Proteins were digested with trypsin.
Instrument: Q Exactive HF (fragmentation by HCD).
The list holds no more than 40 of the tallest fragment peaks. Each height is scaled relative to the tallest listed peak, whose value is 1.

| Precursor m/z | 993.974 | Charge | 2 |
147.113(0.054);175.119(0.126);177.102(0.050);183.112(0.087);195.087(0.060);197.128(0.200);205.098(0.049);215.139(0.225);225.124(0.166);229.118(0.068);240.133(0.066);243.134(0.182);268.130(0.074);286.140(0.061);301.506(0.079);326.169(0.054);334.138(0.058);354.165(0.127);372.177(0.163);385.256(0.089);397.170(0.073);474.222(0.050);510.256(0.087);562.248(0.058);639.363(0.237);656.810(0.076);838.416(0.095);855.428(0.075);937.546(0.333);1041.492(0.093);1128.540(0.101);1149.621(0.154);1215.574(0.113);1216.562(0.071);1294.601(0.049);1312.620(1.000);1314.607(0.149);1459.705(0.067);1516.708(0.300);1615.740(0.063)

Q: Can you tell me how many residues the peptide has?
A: The peptide has 18 residues.

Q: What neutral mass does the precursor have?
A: 1985.933 Da, from (m/z − 1.00728) × 2.

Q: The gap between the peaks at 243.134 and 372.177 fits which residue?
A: Taking the difference yields 129.043, in agreement with glutamate (E), residue mass 129.043.

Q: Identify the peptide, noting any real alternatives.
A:
* EIEVGFPSSGETDFAFVR	0.99

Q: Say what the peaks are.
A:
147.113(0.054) [n/a];175.119(0.126) [y1];177.102(0.050) [internal GF-CO];183.112(0.087) [n/a];195.087(0.060) [n/a];197.128(0.200) [n/a];205.098(0.049) [internal GF];215.139(0.225) [a2];225.124(0.166) [b2-H2O];229.118(0.068) [internal EV];240.133(0.066) [n/a];243.134(0.182) [b2];268.130(0.074) [internal EVG-H2O];286.140(0.061) [internal EVG];301.506(0.079) [n/a];326.169(0.054) [n/a];334.138(0.058) [internal DFA];354.165(0.127) [b3-H2O];372.177(0.163) [b3];385.256(0.089) [n/a];397.170(0.073) [n/a];474.222(0.050) [n/a];510.256(0.087) [b5-H2O];562.248(0.058) [n/a];639.363(0.237) [y5];656.810(0.076) [y12++];838.416(0.095) [y7-NH3];855.428(0.075) [y7];937.546(0.333) [n/a];1041.492(0.093) [y9];1128.540(0.101) [y10];1149.621(0.154) [n/a];1215.574(0.113) [y11];1216.562(0.071) [n/a];1294.601(0.049) [y12-H2O];1312.620(1.000) [y12];1314.607(0.149) [n/a];1459.705(0.067) [y13];1516.708(0.300) [y14];1615.740(0.063) [n/a]

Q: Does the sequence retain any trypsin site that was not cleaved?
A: None present.

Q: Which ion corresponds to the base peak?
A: m/z 1312.620 represents y12, namely the last 12 residues (PSSGETDFAFVR), charge 1+.

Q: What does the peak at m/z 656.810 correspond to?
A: That peak, m/z 656.810, is y12++: the last 12 residues (PSSGETDFAFVR), charge 2+.